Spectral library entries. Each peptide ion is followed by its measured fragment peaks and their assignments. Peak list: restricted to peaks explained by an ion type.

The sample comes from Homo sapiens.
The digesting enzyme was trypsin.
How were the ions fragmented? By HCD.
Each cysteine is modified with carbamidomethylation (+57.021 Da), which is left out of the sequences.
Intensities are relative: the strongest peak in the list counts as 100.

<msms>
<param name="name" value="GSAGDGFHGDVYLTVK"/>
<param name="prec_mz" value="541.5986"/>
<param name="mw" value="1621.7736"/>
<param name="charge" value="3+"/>
<mzs>117.066 120.081 129.102 130.087 131.082 136.076 145.061 147.113 159.076 173.129 183.112 187.144 198.087 201.123 205.097 215.139 246.181 347.228 516.283 618.324 704.348 739.868 894.497</mzs>
<intensities>32 87 63 35 19 91 38 66 9 20 11 100 20 71 9 35 28 18 44 21 73 60 45</intensities>
<annotation>"a2" "imm(F)" "y1-H2O" "y1-NH3" "int(SA-CO)" "imm(Y)" "b2" "y1" "int(SA)" "int(TV-CO)" "int(TV-H2O)" "int(LT-CO)" "b3-H2O" "int(TV)" "int(GF)" "int(LT)" "y2" "y3" "y9^2" "y11^2" "y13^2" "y14^2" "y8"</annotation>
</msms>
How sure: high

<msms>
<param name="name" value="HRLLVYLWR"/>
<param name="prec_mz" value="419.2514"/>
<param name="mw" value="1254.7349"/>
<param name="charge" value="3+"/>
<mzs>110.072 136.076 147.587 159.091 175.119 204.129 260.671 277.138 294.166 310.205 344.172 361.198 407.251 474.282 492.341 503.308 520.335 559.843 591.408 619.404 637.345 736.414 754.471 782.467</mzs>
<intensities>19 100 8 17 34 17 48 11 23 23 16 62 15 70 21 8 64 10 21 49 97 13 8 16</intensities>
<annotation>"imm(H)" "imm(Y)" "b2^2" "imm(W)" "y1" "b3^2" "b4^2" "b2-NH3" "b2" "b5^2" "y2-NH3" "y2" "b3" "y3" "a4" "b4-NH3" "b4" "y8^2" "a5" "b5" "y4" "y5" "a6" "b6"</annotation>
</msms>
How sure: high

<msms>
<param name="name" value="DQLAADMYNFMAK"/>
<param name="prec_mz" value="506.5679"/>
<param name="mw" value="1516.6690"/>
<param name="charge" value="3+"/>
<mzs>120.081 129.103 130.087 136.077 147.114 185.130 218.152 227.067 244.095 278.117 349.194 357.180 371.193 393.163 425.188 428.217 496.264 499.251 610.310 614.284 756.349 773.377</mzs>
<intensities>8 7 5 100 10 10 28 5 82 10 14 38 7 8 8 11 14 7 54 10 7 47</intensities>
<annotation>"imm(F)" "y1-H2O" "y1-NH3" "imm(Y)" "y1" "int(LA)" "y2" "b2-NH3" "b2" "int(YN)" "y3" "b3" "int(LAAD)" "int(NFM)" "int(YNF)" "b4" "y4" "b5" "y5" "b6" "y6-NH3" "y6"</annotation>
</msms>
How sure: high

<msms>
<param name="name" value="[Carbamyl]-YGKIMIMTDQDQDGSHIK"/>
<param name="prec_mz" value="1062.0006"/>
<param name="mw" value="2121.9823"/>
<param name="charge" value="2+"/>
<mzs>245.130 375.164 392.192 488.251 505.277 541.308 619.289 732.367 784.391 899.420 1010.456 1027.481 1142.502 1243.550 1356.599 1374.595 1487.682 1618.722 1731.799</mzs>
<intensities>10 18 100 11 17 30 26 13 16 11 12 12 19 44 11 79 44 46 18</intensities>
<annotation>"int(IM)" "b3-NH3" "b3" "b4-NH3" "b4" "y5" "b5-NH3" "b6-NH3" "y7" "y8" "y9-NH3" "y9" "y10" "y11" "y12-H2O" "y12" "y13" "y14" "y15"</annotation>
</msms>
How sure: high